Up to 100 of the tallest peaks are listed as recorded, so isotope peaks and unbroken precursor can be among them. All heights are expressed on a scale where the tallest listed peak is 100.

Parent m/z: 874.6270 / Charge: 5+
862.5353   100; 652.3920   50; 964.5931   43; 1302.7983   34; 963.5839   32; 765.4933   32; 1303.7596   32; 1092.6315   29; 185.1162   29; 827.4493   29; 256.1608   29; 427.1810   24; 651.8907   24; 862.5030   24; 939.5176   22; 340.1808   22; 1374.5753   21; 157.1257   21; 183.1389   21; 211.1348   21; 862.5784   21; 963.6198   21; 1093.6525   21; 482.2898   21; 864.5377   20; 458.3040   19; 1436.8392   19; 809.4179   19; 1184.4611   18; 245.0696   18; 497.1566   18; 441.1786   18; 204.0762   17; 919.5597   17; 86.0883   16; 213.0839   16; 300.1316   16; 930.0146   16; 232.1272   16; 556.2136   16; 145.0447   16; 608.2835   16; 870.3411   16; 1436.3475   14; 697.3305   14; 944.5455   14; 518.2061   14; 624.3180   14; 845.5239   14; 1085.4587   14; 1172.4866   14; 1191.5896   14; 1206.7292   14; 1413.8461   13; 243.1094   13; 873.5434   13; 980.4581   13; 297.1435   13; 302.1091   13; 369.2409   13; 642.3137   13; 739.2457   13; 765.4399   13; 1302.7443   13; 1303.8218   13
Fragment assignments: 458.3040 = y4, 652.3920 = y6 +GH, 862.5353 = y8 +PL, 963.5839 = y9 +T, 482.2898 = y9++, 1092.6315 = y10 +E, 1302.7443 = y12 +PL, 651.8907 = y12++, 256.1608 = b3 +ALA, 939.5176 = b10, 809.4179 = b9-NH3, 300.1316 = int. GNQ, 427.1810 = int. DPDV
Interpretation: ALALTGNQGIEAAMDWLMEHEDDPDVDEPLETPLGHILGR
Conf.: 60%
Measured neutral mass: 4368.099 Da

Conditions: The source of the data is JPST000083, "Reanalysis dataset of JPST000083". The sample was obtained from Homo sapiens. The sample: strain: 414C2 induced pluripotent stem cell line; material: cells. Digestion of the proteins employed trypsin. The mass spectrometer used for acquisition was TripleTOF 5600.